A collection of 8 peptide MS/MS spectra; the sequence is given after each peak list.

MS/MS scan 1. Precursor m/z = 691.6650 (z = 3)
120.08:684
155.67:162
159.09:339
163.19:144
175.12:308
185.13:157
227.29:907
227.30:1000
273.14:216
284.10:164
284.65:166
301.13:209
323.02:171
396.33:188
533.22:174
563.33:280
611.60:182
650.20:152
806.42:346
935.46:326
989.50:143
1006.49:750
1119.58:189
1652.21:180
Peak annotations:
  175.12 y1 +R
  563.33 y4 +FIQ
  806.42 y6 +DQ
  935.46 y7 +E
  1006.49 y8 +A
  1119.58 y9 +L
  301.13 b2 +NW
  284.10 b2-NH3
  533.22 b4-H2O
  273.14 a2
  185.13 internal LA
  120.08 immonium F
  159.09 immonium W
Sequence: NWSYFQQLAEDQFIQR - fairly high

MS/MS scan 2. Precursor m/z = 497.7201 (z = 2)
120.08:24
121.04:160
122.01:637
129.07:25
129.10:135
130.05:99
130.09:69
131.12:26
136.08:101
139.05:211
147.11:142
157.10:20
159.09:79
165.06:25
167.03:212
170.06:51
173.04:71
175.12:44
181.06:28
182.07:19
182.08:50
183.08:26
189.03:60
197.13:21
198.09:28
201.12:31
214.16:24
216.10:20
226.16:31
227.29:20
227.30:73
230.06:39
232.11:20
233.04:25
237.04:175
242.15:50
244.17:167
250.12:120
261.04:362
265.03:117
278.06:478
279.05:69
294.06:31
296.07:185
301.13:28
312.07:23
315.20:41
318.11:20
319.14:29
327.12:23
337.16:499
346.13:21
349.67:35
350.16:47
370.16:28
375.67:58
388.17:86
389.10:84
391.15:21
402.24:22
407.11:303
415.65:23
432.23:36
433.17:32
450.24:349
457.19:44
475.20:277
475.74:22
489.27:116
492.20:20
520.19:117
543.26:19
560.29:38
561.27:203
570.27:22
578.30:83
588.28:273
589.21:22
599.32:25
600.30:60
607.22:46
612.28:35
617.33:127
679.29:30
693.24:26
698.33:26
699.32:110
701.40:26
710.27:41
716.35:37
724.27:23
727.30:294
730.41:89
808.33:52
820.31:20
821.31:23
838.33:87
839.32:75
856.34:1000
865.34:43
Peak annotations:
  147.11 y1 +K
  244.17 y2 +P
  315.20 y3 +A
  402.24 y4 +S
  489.27 y5 +S
  617.33 y6 +Q
  730.41 y7 +L
  265.03 b2 +DC(+45.99)
  129.10 y1-H2O
  130.09 y1-NH3
  226.16 y2-H2O
  599.32 y6-H2O
  600.30 y6-NH3
  237.04 a2
Sequence: DC(+45.99)LQSSAPK - fairly high

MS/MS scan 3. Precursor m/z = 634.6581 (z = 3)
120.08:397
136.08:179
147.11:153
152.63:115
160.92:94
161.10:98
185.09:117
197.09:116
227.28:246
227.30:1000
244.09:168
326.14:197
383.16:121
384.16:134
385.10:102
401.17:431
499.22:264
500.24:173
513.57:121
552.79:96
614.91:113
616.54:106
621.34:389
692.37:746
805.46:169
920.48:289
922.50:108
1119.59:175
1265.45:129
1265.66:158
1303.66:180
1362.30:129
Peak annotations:
  621.34 y5
  692.37 y6 +A
  805.46 y7 +I
  920.48 y8 +D
  1119.59 y10 +AQ
  1303.66 y12 +PS
  401.17 b4
  500.24 b5 +V
  197.09 b2-H2O
  326.14 b3-H2O
  383.16 b4-H2O
  185.09 internal PS
  244.09 internal QD
  499.22 internal PSAQD
  120.08 immonium F
Sequence: (+42.01)-ATEGVVPSAQDIAAEFVR - fairly high

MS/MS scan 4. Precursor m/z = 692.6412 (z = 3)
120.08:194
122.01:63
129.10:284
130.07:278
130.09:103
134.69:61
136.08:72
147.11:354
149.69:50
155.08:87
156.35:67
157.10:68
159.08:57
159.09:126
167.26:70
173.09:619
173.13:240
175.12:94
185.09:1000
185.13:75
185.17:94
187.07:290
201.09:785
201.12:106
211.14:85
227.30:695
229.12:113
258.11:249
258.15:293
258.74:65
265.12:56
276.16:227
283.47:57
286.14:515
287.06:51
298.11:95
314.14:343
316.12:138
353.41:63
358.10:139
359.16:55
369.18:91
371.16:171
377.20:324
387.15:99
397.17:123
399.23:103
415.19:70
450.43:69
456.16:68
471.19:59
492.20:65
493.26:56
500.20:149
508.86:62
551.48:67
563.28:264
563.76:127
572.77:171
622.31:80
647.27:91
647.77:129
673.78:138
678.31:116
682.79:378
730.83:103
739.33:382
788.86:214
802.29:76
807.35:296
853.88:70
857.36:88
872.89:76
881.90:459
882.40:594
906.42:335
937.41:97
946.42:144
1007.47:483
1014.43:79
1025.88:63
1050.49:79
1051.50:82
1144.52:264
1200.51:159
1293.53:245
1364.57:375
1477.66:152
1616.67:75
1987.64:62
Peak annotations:
  147.11 y1 +K
  276.16 y2 +E
  377.20 y3 +T
  563.28 y4 +W
  678.31 y5 +D
  807.35 y6 +E
  906.42 y7 +V
  1007.47 y8 +T
  1144.52 y9 +H
  572.77 y9++
  1293.53 y10 +C(+45.99)
  647.27 y10++
  1364.57 y11 +A
  682.79 y11++
  1477.66 y12 +I
  739.33 y12++
  788.86 y13++ +V
  881.90 y15++ +GE
  946.42 y16++ +E
  185.09 b2 +(+42.01)-AA
  314.14 b3 +E
  371.16 b4 +G
  500.20 b5 +E
  129.10 y1-H2O
  130.09 y1-NH3
  258.15 y2-H2O
  563.76 y9-H2O++
  673.78 y11-H2O++
  872.89 y15-H2O++
  937.41 y16-H2O++
  157.10 a2
  286.14 a3
  159.08 internal EG-CO
  173.09 internal AE-CO
  173.13 internal TV-CO
  185.13 internal IA
  187.07 internal EG
  201.09 internal AE
  201.12 internal TV
  229.12 internal EV
  258.11 internal AEG
  287.06 internal C(+45.99)H
  298.11 internal EGE-H2O
  316.12 internal EGE
  358.10 internal AC(+45.99)H
  387.15 internal AEGE
  399.23 internal GEVI
  415.19 internal EGEV
  471.19 internal IAC(+45.99)H
  159.09 immonium W
  647.77 y10++ isotope
  882.40 y15++ isotope
Sequence: (+42.01)-AAEGEVIAC(+45.99)HTVEDWTEK - high

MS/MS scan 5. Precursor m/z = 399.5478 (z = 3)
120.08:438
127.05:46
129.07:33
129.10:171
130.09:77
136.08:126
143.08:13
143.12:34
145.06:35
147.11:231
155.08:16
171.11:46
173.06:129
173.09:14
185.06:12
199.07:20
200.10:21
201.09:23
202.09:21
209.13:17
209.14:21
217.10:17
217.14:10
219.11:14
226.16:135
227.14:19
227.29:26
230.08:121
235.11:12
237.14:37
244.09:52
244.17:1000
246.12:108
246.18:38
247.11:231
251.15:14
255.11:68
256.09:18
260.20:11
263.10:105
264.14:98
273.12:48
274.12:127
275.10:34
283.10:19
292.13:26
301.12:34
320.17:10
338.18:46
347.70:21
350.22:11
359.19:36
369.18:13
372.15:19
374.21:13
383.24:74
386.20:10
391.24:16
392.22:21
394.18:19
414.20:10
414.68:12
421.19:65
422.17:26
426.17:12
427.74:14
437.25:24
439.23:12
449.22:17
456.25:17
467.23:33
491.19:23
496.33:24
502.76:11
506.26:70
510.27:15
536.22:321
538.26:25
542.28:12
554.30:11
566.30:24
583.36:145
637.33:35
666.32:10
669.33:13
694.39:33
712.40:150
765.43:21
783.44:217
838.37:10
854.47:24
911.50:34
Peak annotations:
  147.11 y1 +K
  246.18 y2 +V
  383.24 y3 +H
  496.33 y4 +L
  583.36 y5 +S
  712.40 y6 +E
  783.44 y7 +A
  392.22 y7++
  854.47 y8 +A
  427.74 y8++
  911.50 y9 +G
  456.25 y9++
  542.28 y11++ +GD
  171.11 b2 +LG
  414.20 b5 +DGA
  129.10 y1-H2O
  130.09 y1-NH3
  694.39 y6-H2O
  347.70 y6-H2O++
  765.43 y7-H2O
  467.23 b6-H2O
  143.12 a2
  386.20 a5
  200.10 internal GAA
  230.08 internal GDG
  244.09 internal DGA
  301.12 internal GDGA
  320.17 internal SLH-H2O
  338.18 internal SLH
  350.22 internal LHV
  437.25 internal SLHV
Sequence: LGDGAAESLHVK - high

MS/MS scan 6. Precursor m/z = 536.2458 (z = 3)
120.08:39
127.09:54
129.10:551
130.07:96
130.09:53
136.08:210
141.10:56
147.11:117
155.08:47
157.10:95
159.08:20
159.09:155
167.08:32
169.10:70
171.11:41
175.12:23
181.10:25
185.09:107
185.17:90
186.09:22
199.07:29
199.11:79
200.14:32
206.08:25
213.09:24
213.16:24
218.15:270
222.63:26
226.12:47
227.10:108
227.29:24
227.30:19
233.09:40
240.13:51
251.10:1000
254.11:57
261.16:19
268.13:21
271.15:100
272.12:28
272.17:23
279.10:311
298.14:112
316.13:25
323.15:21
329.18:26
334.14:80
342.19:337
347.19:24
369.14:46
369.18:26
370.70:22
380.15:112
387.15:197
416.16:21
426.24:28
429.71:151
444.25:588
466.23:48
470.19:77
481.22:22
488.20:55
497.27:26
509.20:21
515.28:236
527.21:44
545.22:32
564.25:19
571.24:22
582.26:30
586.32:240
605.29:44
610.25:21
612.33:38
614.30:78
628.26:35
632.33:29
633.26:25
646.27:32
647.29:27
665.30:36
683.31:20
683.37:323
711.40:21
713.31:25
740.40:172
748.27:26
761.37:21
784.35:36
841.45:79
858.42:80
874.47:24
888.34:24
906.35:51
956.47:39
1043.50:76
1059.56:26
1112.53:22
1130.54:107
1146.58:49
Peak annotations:
  147.11 y1 +K
  218.15 y2 +A
  347.19 y3 +E
  444.25 y4 +P
  222.63 y4++
  515.28 y5 +A
  586.32 y6 +A
  683.37 y7 +P
  342.19 y7++
  740.40 y8 +G
  370.70 y8++
  841.45 y9 +T
  956.47 y10 +D
  1043.50 y11 +S
  1130.54 y12 +S
  614.30 y13++ +P
  279.10 b2 +DY
  380.15 b3 +T
  129.10 y1-H2O
  130.09 y1-NH3
  200.14 y2-H2O
  329.18 y3-H2O
  426.24 y4-H2O
  497.27 y5-H2O
  1112.53 y12-H2O
  605.29 y13-H2O++
  633.26 b6-H2O
  906.35 b9-H2O
  251.10 a2
  127.09 internal GP-CO
  141.10 internal PA-CO
  155.08 internal GP
  157.10 internal PS-CO
  159.08 internal TG
  167.08 internal PS-H2O
  169.10 internal PA
  171.11 internal TP-CO
  181.10 internal TP-H2O
  185.09 internal PS
  199.11 internal TP
  226.12 internal GPA
  227.10 internal PE
  240.13 internal PAA
  254.11 internal PSS-H2O
  272.12 internal PSS
  298.14 internal APE
  369.18 internal AAPE
  387.15 internal PSSD
  466.23 internal PAAPE
  488.20 internal PSSDT
  545.22 internal PSSDTG
  136.08 immonium Y
Sequence: DYTPSSDTGPAAPEAK - high

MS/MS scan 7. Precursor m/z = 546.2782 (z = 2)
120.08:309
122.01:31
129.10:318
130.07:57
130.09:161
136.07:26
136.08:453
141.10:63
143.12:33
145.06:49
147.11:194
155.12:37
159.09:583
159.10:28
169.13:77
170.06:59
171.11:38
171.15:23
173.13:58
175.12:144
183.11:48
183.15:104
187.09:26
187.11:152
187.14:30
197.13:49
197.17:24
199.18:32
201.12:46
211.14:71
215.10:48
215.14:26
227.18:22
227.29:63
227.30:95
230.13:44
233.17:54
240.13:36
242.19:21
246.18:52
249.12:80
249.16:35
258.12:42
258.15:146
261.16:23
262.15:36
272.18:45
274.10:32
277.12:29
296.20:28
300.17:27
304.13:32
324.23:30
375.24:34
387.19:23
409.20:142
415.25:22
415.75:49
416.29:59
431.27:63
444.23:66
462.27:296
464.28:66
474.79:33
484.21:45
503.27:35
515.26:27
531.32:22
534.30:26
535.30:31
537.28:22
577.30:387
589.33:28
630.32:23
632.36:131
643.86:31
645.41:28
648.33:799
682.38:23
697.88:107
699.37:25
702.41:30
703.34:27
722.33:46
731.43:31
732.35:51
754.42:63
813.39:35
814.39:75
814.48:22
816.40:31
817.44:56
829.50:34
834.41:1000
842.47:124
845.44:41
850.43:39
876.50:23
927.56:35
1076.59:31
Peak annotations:
  175.12 y1 +R
  262.15 y2 +S
  375.24 y3 +L
  462.27 y4 +S
  577.30 y5 +D
  648.33 y6 +A
  834.41 y7 +W
  145.06 b2 +SG
  258.15 b3 +I
  444.23 b4 +W
  515.26 b5 +A
  630.32 y6-H2O
  816.40 y7-H2O
  409.20 y7-NH3++
  240.13 b3-H2O
  537.28 precursor-H2O++
  143.12 internal GI-CO
  171.11 internal GI
  173.13 internal SL-CO
  183.11 internal SL-H2O
  201.12 internal SL
  230.13 internal WA-CO
  258.12 internal WA
  272.18 internal IW-CO
  274.10 internal ADS
  300.17 internal IW
  387.19 internal ADSL
  159.09 immonium W
Sequence: SGIWADSLSR - high

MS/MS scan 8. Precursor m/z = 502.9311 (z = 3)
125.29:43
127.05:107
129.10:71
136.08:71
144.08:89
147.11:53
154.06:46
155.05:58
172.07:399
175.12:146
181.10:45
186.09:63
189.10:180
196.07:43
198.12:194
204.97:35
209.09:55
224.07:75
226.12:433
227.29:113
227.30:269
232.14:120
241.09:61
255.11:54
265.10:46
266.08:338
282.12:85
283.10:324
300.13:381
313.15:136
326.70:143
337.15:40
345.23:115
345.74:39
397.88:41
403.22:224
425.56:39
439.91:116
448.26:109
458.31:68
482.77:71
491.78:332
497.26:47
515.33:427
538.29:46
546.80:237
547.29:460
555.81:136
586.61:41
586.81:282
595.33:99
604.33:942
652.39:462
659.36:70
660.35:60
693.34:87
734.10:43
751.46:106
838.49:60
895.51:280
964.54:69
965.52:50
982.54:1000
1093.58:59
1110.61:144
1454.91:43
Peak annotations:
  175.12 y1 +R
  232.14 y2 +G
  345.23 y3 +L
  458.31 y4 +L
  515.33 y5 +G
  652.39 y6 +H
  326.70 y6++
  751.46 y7 +V
  838.49 y8 +S
  895.51 y9 +G
  448.26 y9++
  982.54 y10 +S
  491.78 y10++
  1110.61 y11 +Q
  555.81 y11++
  604.33 y12++ +P
  403.22 y12+++
  172.07 b2 +NG
  300.13 b3 +Q
  964.54 y10-H2O
  965.52 y10-NH3
  482.77 y10-H2O++
  1093.58 y11-NH3
  546.80 y11-H2O++
  547.29 y11-NH3++
  595.33 y12-H2O++
  659.36 y13-H2O++
  154.06 b2-H2O
  155.05 b2-NH3
  282.12 b3-H2O
  283.10 b3-NH3
  144.08 a2
  497.26 precursor-NH3+++
  186.09 internal GQ
  198.12 internal QP-CO
  226.12 internal QP
  313.15 internal PQS
Sequence: NGQPQSGSVHGLLGR - high

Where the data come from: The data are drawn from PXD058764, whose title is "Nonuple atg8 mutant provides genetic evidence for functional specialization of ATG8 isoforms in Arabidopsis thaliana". Organism: Arabidopsis thaliana. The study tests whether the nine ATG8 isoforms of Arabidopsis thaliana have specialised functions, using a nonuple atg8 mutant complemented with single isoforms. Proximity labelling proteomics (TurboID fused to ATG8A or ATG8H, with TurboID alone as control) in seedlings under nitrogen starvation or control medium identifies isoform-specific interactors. Recorded for this sample: strain: Col-0; material: seedlings, 7-day-old; extract: streptavidin pull-down of biotinylated proteins, on-bead trypsin digest. Proteolysis: trypsin. Precursors were fragmented using HCD; instrument: Orbitrap Exploris 480.